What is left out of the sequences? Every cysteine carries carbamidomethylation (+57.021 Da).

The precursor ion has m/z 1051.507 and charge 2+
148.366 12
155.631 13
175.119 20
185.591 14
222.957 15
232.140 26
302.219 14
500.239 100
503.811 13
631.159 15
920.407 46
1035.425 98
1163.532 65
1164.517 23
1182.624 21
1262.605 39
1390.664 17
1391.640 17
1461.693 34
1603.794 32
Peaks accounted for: 175.119 = y(1) +R; 232.140 = y(2) +G; 500.239 = y(4) +MH; 920.407 = y(8); 1035.425 = y(9) +D; 1163.532 = y(10) +K; 1262.605 = y(11) +V; 1390.664 = y(12) +Q; 1461.693 = y(13) +A; 1182.624 = b(11)
Interpretation: VGLQNEAQVKDAFSDMHGR
Estimated probability: 99%
PTMs: none | Theoretical neutral mass: 2101.0011 Da | Backbone bonds with an ion: 9 of 18 | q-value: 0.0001 | Neutral mass: 2100.999 Da

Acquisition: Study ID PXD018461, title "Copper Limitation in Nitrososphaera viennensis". Sampled organism(s): Nitrososphaera viennensis EN76. Sample details: strain: EN76; material: cells; treatment: copper limitation (TETA chelator); time: 13 days; extract: TRIzol protein extract. The peptides come from proteins digested with trypsin. Which instrument? Q Exactive Plus. Fragments with a clear isotope pattern were recalculated as singly charged ions.